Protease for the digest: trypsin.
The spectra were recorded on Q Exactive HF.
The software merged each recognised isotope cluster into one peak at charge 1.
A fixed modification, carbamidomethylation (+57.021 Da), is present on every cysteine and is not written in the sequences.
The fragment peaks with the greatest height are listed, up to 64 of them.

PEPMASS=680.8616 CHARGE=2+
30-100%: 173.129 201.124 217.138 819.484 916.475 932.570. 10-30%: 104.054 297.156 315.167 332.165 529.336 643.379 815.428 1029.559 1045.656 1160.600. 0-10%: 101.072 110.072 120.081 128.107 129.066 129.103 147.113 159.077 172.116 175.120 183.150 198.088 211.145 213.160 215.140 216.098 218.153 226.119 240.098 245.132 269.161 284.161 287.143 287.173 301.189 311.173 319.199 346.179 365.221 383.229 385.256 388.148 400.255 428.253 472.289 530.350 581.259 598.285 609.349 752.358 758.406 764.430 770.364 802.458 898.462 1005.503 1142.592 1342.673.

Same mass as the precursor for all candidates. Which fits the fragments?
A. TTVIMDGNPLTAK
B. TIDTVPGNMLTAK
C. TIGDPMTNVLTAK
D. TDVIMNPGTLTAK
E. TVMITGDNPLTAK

Answer: E

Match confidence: 99%
What each peak is:
| m/z | ion |
|---|---|
| 104.054 | immonium M |
| 129.103 | y1-H2O |
| 147.113 | y1 |
| 159.077 | internal TG |
| 173.129 | a2 |
| 183.150 | internal PL-CO |
| 201.124 | b2 |
| 211.145 | internal PL |
| 215.140 | internal IT |
| 217.138 | internal MI-CO |
| 218.153 | y2 |
| 245.132 | internal MI |
| 301.189 | y3-H2O |
| 319.199 | y3 |
| 332.165 | b3 |
| 346.179 | internal MIT |
| 383.229 | internal PLTA |
| 388.148 | internal TGDN |
| 529.336 | y5 |
| 643.379 | y6 |
| 758.406 | y7 |
| 815.428 | y8 |
| 898.462 | y9-H2O |
| 916.475 | y9 |
| 1029.559 | y10 |
| 1142.592 | y11-H2O |
| 1160.600 | y11 |